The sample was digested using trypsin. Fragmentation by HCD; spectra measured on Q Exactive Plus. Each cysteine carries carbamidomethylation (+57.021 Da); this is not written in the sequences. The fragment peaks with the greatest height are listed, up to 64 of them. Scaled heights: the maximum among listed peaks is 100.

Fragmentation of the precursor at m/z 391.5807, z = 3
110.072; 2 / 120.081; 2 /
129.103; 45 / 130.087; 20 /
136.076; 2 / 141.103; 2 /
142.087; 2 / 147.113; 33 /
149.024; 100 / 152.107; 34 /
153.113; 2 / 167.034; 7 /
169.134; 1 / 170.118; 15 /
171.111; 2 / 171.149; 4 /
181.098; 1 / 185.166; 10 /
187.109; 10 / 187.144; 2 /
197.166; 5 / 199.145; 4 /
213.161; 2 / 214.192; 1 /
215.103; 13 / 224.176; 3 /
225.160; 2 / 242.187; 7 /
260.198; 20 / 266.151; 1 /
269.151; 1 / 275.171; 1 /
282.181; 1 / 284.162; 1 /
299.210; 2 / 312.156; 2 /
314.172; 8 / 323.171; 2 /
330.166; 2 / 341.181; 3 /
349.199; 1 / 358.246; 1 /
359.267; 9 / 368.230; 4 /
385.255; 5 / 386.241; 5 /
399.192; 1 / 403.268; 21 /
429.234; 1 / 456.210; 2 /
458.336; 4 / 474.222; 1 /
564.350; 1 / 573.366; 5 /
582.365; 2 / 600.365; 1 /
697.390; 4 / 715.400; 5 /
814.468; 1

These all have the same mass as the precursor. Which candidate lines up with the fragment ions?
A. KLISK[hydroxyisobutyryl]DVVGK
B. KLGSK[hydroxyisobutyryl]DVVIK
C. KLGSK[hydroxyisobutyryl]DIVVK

Candidate B: KLGSK[hydroxyisobutyryl]DVVIK. Matched b and y ion counts: 4 for A, 10 for B and 8 for C.

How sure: very likely, 90%
Fragment assignments: 129.103 y1-18, 130.087 y1-17, 141.103 b3-18(2+), 147.113 y1, 214.192 a2, 224.176 b2-18, 225.160 b2-17, 242.187 b2, 260.198 y2, 282.181 b3-17, 299.210 b3, 314.172 int(DVV), 349.199 b6-18(2+), 358.246 a4, 359.267 y3, 368.230 b4-18, 386.241 b4, 429.234 int(K[hydroxyisobutyryl]DV), 458.336 y4, 474.222 int(GSK[hydroxyisobutyryl]D), 573.366 y5, 582.365 b5-18, 697.390 b6-18, 715.400 b6, 814.468 b7